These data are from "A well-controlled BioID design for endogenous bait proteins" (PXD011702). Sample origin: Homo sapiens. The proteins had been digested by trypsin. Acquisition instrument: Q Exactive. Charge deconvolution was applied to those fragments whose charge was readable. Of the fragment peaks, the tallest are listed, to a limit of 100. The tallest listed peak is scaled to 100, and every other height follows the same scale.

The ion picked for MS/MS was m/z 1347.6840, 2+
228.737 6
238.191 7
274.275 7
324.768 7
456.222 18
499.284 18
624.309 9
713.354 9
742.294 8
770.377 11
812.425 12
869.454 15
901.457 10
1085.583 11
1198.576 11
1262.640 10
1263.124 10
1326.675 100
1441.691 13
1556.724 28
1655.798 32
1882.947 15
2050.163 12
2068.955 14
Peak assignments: y5 at 499.284 | y9 at 901.457 | y11 +LA at 1085.583 | y14 +PGS at 1326.675 | y15 +D at 1441.691 | y16 +D at 1556.724 | y17 +V at 1655.798 | y19 +QV at 1882.947 | y25 2+ at 1262.640 | b7 at 713.354 | b8 +V at 812.425 | y16-NH3 2+ at 770.377 | int(PTWA) at 456.222
Sequence: AVPTWASVQVVDDPGSLASVESPGTPK
How sure: strong
PTMs: none
Calculated monoisotopic mass: 2693.3548 Da
Share of listed intensity explained: 73%
Bonds covered: 10 of 26
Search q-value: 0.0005
Protein: Mitotic interactor and substrate of PLK1 (MISP, Q8IVT2)
Order taken from the database: A1-V2, P3-S7, Q9-V10, P14-S16, L17-A18, S19-S22, P23-K27